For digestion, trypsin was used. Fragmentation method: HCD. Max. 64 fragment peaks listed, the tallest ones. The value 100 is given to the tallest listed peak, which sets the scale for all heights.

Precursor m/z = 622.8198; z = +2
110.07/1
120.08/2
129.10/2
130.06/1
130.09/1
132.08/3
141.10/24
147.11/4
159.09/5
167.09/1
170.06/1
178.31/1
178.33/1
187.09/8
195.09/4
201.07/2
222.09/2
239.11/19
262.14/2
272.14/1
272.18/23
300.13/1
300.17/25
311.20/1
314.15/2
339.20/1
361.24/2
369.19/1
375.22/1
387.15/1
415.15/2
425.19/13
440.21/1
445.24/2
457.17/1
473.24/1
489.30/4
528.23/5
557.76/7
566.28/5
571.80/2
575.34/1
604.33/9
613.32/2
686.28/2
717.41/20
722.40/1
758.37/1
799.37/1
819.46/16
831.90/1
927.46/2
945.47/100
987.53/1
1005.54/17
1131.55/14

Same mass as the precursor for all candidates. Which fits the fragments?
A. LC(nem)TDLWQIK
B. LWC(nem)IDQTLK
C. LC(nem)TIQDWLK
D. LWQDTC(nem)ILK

LWC(nem)IDQTLK, option B. Match counts for b and y ions: 3 for A, 11 for B, 4 for C and 6 for D.

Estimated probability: 99%
Explained peaks: y7 (945.47); b2 (300.17); a2 (272.18); y6 (717.41); y8 (1131.55); y5 (604.33); y8-NH3^2 (557.76); b3 (528.23); y8^2 (566.28); immonium W (159.09); y4 (489.30); y1 (147.11); y3 (361.24); y7-H2O (927.46); y1-H2O (129.10); int WC(nem) (415.15); y1-NH3 (130.09); y7^2 (473.24); int WC(nem)-CO (387.15)